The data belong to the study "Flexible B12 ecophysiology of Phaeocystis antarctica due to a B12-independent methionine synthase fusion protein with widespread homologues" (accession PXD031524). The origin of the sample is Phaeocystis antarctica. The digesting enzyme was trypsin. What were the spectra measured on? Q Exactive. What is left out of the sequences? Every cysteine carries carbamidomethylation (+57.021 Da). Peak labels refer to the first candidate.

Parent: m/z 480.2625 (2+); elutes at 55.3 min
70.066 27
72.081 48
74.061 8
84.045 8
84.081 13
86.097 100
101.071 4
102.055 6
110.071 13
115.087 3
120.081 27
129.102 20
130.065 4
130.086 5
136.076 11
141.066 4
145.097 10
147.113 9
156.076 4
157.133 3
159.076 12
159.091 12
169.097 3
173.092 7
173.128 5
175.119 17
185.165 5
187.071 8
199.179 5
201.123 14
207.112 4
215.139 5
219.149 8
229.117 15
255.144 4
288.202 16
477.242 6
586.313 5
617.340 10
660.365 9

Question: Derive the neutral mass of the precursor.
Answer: (m/z − 1.00728) × 2 = 958.510 Da.

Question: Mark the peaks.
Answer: 86.097 (Imm-L/I), 159.076 (a2), 175.119 (y1), 187.071 (b2), 288.202 (y2), 586.313 (y5-17), 660.365 (y6)

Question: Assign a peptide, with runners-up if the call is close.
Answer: DALGSLDIR
Match confidence: 99%
Lower-ranked matches: -

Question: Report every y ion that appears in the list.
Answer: y1, y2 and y6.

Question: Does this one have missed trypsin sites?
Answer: Zero.

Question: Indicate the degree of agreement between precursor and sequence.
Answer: Computed m/z 480.2615, giving +2.2 ppm error.

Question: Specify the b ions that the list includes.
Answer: b2.